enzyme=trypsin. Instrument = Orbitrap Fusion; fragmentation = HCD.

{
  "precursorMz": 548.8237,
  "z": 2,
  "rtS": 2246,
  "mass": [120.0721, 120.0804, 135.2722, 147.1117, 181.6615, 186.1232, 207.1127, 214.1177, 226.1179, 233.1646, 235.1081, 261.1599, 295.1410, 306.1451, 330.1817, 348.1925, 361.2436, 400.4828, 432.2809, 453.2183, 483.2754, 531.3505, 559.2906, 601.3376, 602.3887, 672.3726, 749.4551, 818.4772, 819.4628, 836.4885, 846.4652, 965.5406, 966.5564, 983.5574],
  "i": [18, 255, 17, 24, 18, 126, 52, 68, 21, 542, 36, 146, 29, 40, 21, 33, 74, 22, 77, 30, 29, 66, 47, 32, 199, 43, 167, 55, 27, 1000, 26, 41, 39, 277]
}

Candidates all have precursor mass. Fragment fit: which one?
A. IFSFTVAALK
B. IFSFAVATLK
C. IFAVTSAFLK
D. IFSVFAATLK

The peptide is IFSFAVATLK (B).

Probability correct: 99%
Fragment matches: y1 +K = 147.1117; y3 +TL = 361.2436; y4 +A = 432.2809; y5 +V = 531.3505; y6 +A = 602.3887; y7 +F = 749.4551; y8 +S = 836.4885; y9 +F = 983.5574; b2 +IF = 261.1599; b3 +S = 348.1925; y8-H2O = 818.4772; y8-NH3 = 819.4628; y9-H2O = 965.5406; y9-H2O 2+ = 483.2754; b3-H2O = 330.1817; a2 = 233.1646; internal FS-CO = 207.1127; internal FS = 235.1081; internal SFA = 306.1451; imm F = 120.0804